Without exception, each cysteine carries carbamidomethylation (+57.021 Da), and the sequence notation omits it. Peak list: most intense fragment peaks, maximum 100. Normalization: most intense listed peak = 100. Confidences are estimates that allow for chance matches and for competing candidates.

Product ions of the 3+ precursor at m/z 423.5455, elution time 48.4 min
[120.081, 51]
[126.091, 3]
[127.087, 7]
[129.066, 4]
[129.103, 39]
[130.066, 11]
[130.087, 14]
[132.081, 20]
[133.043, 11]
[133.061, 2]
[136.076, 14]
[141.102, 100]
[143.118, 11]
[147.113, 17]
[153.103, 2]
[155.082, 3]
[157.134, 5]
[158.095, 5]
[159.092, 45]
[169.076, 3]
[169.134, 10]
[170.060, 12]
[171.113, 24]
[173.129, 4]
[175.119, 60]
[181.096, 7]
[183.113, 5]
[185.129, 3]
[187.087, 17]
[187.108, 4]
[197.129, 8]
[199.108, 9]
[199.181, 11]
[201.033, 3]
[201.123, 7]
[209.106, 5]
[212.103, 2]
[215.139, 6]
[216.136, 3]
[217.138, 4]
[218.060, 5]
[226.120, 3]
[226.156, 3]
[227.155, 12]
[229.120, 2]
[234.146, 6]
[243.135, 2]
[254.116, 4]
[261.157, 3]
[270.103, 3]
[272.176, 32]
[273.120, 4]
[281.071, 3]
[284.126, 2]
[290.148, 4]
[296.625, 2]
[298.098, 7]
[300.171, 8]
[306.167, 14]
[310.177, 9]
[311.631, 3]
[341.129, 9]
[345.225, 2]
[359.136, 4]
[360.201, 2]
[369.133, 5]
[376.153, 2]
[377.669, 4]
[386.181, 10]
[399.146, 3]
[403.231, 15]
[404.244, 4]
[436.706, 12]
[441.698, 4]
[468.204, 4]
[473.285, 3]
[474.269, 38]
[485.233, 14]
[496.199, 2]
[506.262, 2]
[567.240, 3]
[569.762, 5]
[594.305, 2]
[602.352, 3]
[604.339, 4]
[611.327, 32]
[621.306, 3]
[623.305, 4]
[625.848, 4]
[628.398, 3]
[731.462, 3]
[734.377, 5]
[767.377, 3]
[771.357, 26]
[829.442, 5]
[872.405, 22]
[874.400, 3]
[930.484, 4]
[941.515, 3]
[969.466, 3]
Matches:
#1 IWPTCHALDR (prob. 99%)
Error: +1.2 ppm
Explained intensity: 40%
Cleavages seen: 8 of 9
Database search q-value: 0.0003
Assignments: 133.043: imm(C(cam)); 158.095: y1-NH3+; 159.092: imm(W); 175.119: y1+; 272.176: a2+; 273.120: y2-NH3+; 290.148: y2+; 300.171: b2+; 306.167: y5++; 341.129: internal-PTC-H2O; 359.136: internal-PTC; 369.133: internal-CHA; 377.669: y6-NH3++; 386.181: y6++; 399.146: internal-TCH; 403.231: y3+; 436.706: y7++; 474.269: y4+; 485.233: y8++; 496.199: internal-PTCH; 569.762: y9-NH3++; 594.305: y5-NH3+; 611.327: y5+; 771.357: y6+; 872.405: y7+; 969.466: y8+

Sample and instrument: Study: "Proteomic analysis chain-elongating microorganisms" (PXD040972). Sample details: organism: Clostridium kluyveri-dominated enrichment culture; material: cell pellet; medium: mineral medium. The sample was digested using trypsin. Measured on Q Exactive (HCD).